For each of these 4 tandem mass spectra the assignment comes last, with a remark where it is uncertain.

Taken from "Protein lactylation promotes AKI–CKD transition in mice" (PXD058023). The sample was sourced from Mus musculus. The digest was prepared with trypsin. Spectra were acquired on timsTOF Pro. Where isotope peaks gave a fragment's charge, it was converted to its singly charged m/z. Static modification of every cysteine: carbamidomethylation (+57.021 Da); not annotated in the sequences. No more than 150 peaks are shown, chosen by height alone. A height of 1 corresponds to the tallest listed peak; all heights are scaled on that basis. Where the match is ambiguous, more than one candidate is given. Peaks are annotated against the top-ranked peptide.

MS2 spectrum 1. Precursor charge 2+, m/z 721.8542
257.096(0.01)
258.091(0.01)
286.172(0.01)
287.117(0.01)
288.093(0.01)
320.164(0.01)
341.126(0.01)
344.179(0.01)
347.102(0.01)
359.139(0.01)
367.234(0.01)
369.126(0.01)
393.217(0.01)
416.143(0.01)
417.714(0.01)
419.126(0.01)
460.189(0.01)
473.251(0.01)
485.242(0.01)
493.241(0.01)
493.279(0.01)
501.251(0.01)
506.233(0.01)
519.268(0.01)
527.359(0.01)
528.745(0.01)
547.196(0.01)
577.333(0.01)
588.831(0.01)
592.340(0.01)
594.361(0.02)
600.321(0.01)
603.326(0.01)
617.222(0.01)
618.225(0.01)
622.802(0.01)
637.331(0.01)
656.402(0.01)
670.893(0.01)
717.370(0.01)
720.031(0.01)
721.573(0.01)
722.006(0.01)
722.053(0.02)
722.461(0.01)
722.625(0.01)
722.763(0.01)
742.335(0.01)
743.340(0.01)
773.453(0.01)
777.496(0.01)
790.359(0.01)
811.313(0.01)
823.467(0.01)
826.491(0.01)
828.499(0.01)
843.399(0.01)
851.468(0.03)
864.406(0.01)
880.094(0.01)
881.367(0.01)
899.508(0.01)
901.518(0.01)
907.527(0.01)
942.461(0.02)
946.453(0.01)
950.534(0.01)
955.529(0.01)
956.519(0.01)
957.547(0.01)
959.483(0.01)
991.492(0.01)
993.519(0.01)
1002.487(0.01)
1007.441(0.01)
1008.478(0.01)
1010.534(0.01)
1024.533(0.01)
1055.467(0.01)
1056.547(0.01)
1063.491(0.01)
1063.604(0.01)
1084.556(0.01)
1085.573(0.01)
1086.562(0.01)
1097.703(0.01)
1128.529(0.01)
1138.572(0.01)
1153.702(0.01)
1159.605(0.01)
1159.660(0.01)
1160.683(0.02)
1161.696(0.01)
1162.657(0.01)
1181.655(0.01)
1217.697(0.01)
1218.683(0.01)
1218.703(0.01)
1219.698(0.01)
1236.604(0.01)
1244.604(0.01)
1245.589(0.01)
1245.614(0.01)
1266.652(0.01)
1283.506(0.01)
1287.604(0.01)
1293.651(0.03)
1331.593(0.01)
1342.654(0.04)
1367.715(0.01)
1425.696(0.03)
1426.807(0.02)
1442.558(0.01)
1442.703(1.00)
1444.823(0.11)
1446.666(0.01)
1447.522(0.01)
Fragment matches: 287.117 y2; 341.126 b3-H2O; 359.139 b3; 501.251 y3; 600.321 y4; 617.222 b5; 622.802 y9²⁺; 826.491 y6; 843.399 b7; 942.461 b8; 955.529 y7; 1138.572 b9-H2O; 1244.604 y9; 1293.651 b10; 1442.703 p
Call: TPCEEILVK(+86.04)HM (weak)

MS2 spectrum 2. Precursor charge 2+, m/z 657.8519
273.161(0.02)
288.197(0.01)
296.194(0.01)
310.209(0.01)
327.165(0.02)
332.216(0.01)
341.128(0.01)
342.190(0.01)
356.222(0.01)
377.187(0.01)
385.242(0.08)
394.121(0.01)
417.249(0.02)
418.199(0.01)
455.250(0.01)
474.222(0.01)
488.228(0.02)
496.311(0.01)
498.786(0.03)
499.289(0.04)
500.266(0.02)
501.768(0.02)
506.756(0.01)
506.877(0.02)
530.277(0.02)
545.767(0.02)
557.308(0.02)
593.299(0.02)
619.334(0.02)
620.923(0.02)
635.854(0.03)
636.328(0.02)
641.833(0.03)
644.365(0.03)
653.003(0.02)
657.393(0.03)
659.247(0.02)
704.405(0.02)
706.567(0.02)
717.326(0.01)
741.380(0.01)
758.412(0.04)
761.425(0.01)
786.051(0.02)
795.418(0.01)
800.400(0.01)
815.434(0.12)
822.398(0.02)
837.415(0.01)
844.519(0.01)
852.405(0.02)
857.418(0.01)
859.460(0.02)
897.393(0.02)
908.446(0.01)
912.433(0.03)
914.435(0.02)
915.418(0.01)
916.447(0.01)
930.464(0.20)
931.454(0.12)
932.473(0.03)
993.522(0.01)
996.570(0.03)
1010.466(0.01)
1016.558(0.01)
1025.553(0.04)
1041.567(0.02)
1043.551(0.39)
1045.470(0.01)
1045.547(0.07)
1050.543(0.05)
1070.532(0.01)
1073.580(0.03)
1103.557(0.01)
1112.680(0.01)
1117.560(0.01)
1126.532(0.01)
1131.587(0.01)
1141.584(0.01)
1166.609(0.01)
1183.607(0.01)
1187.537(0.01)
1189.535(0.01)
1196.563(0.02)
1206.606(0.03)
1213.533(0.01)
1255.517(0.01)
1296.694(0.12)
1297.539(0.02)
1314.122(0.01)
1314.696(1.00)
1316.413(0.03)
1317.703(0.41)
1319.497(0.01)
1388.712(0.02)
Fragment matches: 288.197 y2; 327.165 b6-H2O²⁺; 385.242 b3; 499.289 y4-NH3; 500.266 b4; 644.365 y5; 741.380 y6-NH3; 758.412 y6; 815.434 y7; 897.393 b8-NH3; 912.433 y8-H2O; 914.435 b8; 930.464 y8; 1010.466 b9-NH3; 1025.553 y9-H2O; 1043.551 y9; 1314.696 p
Call: GK(+86.04)LDGNQDLIR (strong)
Calculated monoisotopic mass: 1313.6939 Da
Explained intensity: 52%
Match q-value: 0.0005
Source protein: Isocitrate dehydrogenase [NADP], mitochondrial (Idh2, P54071)

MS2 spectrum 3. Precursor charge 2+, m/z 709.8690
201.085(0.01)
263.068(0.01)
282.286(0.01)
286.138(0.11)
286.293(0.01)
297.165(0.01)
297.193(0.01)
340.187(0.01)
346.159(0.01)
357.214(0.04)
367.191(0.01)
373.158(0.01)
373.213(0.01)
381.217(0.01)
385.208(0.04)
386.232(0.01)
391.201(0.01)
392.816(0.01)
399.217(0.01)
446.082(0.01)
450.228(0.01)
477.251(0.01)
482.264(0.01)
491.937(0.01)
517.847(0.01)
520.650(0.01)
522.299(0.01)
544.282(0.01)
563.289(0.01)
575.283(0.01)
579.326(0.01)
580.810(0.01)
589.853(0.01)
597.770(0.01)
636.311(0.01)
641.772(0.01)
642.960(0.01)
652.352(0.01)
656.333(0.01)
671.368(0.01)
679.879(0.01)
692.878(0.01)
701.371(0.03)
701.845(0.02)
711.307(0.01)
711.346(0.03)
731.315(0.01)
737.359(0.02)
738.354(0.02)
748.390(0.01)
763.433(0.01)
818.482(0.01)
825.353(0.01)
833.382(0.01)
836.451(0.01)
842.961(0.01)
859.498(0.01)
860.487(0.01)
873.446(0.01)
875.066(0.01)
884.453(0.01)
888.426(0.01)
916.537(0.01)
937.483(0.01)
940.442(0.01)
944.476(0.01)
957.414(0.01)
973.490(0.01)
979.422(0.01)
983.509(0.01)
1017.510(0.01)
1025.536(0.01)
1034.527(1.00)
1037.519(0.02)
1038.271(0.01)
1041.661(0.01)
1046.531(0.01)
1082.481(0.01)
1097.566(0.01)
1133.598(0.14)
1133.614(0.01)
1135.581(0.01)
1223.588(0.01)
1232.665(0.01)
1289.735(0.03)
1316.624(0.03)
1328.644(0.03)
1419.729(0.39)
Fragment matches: 201.085 int AE; 286.138 b3; 357.214 a4; 385.208 b4; 482.264 b5; 636.311 y5; 737.359 y6; 836.451 b8-H2O; 937.483 y7; 983.509 b9; 1017.510 y8-NH3; 1034.527 y8; 1133.598 y9; 1232.665 y10
Call: ADVVPK(+72.02)TAENFR (weak)

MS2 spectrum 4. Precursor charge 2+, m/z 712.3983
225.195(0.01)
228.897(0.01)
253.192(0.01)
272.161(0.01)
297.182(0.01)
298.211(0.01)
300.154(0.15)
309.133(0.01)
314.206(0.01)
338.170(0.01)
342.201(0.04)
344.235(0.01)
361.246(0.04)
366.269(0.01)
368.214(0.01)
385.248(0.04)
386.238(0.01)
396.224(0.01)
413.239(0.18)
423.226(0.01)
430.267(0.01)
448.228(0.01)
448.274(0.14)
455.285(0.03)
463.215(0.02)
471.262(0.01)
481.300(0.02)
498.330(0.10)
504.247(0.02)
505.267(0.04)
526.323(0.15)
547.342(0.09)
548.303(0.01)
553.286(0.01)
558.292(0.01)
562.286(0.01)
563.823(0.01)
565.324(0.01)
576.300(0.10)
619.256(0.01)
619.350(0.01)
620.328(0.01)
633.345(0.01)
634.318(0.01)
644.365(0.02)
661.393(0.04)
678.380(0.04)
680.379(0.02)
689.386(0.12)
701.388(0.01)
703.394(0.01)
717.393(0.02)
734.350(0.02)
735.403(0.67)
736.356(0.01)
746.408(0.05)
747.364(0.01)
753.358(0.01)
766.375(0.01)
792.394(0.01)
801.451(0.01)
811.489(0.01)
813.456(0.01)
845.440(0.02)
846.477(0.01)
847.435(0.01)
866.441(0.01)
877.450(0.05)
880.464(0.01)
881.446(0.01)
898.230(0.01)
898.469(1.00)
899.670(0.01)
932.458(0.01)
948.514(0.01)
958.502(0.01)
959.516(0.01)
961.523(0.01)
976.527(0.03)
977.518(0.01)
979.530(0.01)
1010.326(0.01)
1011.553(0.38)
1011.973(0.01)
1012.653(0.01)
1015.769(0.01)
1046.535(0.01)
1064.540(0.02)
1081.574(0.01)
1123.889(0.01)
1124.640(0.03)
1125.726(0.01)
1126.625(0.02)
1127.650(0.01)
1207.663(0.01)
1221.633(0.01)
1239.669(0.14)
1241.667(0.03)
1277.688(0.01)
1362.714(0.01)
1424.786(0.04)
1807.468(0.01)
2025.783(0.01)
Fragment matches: 272.161 a3; 300.154 b3; 342.201 int LDL; 361.246 y2; 413.239 b4; 430.267 y3-H2O; 448.274 y3; 455.285 int LDLL; 498.330 a5; 505.267 int DLLY; 526.323 b5; 547.342 y4; 620.328 y10²⁺; 661.393 a6; 678.380 y5; 689.386 b6; 703.394 p-H2O²⁺; 717.393 y6-H2O; 735.403 y6; 746.408 b7; 877.450 b8; 880.464 y7-H2O; 881.446 y7-NH3; 898.469 y7; 958.502 b9-H2O; 976.527 b9; 1011.553 y8; 1124.640 y9; 1221.633 y10-H2O; 1239.669 y10; 1277.688 b11
Call: ALDLLYGMVSK(+86.04)K (strong)
Calculated monoisotopic mass: 1422.7792 Da
Explained intensity: 82%
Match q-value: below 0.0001
Source protein: AP-3 complex subunit delta-1 (Ap3d1, O54774)